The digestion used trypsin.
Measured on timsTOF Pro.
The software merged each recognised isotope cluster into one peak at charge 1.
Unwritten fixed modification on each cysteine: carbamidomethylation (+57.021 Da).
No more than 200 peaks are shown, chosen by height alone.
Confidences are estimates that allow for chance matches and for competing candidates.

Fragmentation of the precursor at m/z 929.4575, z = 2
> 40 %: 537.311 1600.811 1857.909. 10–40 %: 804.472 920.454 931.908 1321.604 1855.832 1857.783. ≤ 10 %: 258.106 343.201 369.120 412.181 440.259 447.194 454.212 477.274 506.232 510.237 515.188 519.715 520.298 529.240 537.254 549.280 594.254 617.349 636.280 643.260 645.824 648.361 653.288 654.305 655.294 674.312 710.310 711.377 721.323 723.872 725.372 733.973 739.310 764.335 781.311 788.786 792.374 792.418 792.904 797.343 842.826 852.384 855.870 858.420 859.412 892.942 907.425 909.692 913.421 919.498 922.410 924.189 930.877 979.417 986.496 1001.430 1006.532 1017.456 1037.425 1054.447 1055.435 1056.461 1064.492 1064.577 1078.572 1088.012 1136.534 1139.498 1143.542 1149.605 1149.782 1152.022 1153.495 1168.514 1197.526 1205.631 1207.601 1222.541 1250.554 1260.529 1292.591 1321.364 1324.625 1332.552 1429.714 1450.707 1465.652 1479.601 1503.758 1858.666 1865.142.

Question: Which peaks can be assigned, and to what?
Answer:
440.259 → y4+
537.311 → y5+
804.472 → y8+
919.498 → y9+
1006.532 → y10+
1205.631 → y13+
723.872 → y16++
1503.758 → y17+
1600.811 → y18+
858.420 → y19++
258.106 → b3+
412.181 → b5+
653.288 → b8+
710.310 → b9+
852.384 → b11+
1054.447 → b13+
1222.541 → b15+
1321.604 → b16+
1429.714 → y16-NH3+
920.454 → precursor-H2O++
1857.909 → precursor+

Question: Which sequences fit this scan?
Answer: {"AADPGPGSGAASDPAVPPPAR": "99%"}

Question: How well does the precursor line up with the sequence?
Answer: Taking 929.4581 as the calculated m/z, the error equals -0.7 ppm.